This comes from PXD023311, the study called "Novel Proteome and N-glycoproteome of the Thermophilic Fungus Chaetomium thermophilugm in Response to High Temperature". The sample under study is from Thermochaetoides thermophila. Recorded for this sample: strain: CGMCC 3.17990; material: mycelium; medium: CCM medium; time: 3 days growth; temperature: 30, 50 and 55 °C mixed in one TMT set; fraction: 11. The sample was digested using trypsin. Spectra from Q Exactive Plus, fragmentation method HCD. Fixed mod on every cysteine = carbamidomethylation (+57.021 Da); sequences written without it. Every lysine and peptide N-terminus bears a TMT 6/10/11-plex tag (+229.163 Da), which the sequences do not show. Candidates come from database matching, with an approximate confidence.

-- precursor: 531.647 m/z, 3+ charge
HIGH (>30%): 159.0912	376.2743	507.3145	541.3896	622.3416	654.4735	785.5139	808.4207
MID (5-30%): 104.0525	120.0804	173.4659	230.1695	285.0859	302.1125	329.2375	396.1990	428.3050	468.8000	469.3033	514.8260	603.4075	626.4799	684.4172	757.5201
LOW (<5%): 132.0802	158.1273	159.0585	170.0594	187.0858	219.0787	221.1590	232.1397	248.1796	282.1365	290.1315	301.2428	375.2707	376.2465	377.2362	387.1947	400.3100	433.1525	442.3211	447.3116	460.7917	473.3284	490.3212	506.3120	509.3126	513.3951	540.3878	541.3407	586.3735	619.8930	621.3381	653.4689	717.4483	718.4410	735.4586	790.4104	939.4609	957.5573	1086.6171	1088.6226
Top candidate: VVLLMWDMK
ID confidence: near certain, 99%
Competing matches: n/a
Calculated monoisotopic mass: 1591.9236 Da
Intensity explained: 78%
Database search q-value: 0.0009
From protein: Macro domain-containing protein (CTHT_0030920, G0S469)
Position in protein: 210-218
Organism: Chaetomium thermophilum
Order not fixed by the main ion series: none
Marked peaks: {"b(4)": 654.4735, "b(3)": 541.3896, "y(3)": 622.3416, "imm W": 159.0912, "y(2)": 507.3145, "b(5)": 785.5139, "y(1)": 376.2743, "y(4)": 808.4207, "b(2)": 428.3050, "imm M": 104.0525, "cleaved tag": 230.1695, "y(4)-NH3^2": 396.1990, "b(1)": 329.2375, "WD internal": 302.1125, "a(5)": 757.5201, "a(4)": 626.4799, "y(5)": 939.4609, "a(1)": 301.2428, "b(7)": 1086.6171, "a(3)": 513.3951, "MWD internal": 433.1525, "y(4)-H2O": 790.4104, "a(2)": 400.3100}